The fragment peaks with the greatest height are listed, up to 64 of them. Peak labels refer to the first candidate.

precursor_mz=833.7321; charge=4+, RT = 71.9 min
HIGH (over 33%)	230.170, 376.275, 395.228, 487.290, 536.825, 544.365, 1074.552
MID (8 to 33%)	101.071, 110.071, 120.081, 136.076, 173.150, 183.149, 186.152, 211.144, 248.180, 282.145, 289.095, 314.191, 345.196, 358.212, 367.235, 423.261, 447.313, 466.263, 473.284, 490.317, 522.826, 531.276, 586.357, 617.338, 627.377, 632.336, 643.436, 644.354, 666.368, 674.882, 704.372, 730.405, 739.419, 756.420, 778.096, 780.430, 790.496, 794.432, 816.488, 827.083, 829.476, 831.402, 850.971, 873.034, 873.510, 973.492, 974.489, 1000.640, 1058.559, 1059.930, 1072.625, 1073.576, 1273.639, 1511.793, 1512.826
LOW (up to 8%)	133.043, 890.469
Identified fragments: {"101.071": "immonium Q", "120.081": "immonium F", "133.043": "immonium C(cam)", "230.170": "intact tag", "358.212": "internal-PIF", "376.275": "y1", "423.261": "b3++", "447.313": "y2", "487.290": "b4++", "536.825": "b5++", "544.365": "y3", "586.357": "b6++", "632.336": "internal-GC[+57.0215]GK[+229.1629]", "643.436": "y4", "666.368": "b7++", "730.405": "b8++", "778.096": "b14+++", "790.496": "y5", "794.432": "b9++", "816.488": "y11++", "829.476": "precursor-NH3++++", "850.971": "b10++", "873.034": "y12++", "1000.640": "y7", "1072.625": "b5"}
Possible sequences:
1. [+229.1629]-K[+229.1629]EEQVVC[+57.0215]QQLGC[+57.0215]GK[+229.1629]PIFVPAK[+229.1629] (confidence 99%)
Calculated monoisotopic mass: 3330.8968 Da
Intensity explained: 48%
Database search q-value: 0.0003
Precursor neutral mass: 3330.899 Da
Residues the ladder does not order: K1-E3, G11-K14, P15-I16

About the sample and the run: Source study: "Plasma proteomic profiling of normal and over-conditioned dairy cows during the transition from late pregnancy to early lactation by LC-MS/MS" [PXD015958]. Species sampled: Bos taurus. Sample conditions: strain: Holstein; material: blood plasma. Digestion was done with trypsin. The data come from Q Exactive Plus.